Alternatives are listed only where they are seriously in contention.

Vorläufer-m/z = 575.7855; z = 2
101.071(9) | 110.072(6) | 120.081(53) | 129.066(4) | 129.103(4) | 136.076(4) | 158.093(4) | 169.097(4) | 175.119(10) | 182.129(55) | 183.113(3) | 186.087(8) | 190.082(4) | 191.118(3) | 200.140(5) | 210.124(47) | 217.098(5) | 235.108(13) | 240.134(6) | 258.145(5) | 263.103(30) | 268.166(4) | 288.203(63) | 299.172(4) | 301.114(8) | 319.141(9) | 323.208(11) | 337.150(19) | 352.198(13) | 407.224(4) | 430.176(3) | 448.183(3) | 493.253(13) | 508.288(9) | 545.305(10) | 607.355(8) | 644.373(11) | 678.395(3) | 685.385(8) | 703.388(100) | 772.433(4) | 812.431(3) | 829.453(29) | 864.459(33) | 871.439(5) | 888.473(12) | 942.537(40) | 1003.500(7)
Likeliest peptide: FDGQPLGNFR
Reliability: 98%
Modified residues: none | Chemical formula: C52H75N15O15 | Error: -0.2 ppm | Matched intensity: 41% | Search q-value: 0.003 | Source protein: Delayed-rectifier potassium channel regulatory subunit KCNS2 (Kcns2, O35174) | Taxon: Mus musculus | Residues the ladder does not order: G3-Q4, P5-L6, G7-F9
Labelled peaks:
175.119  y1
493.253  y4
703.388  y6
352.198  y6++
888.473  y8
1003.500  y9
263.103  b2
448.183  b4
158.093  y1-NH3
871.439  y8-NH3
430.176  b4-H2O
235.108  a2
268.166  internal-PLG
301.114  internal-DGQ
319.141  internal-GNF
101.071  Q immonium
120.081  F immonium

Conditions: This one is from Mus musculus. Experimental condition: material: brain. Protease: trypsin. Mass spectrometer: Q Exactive.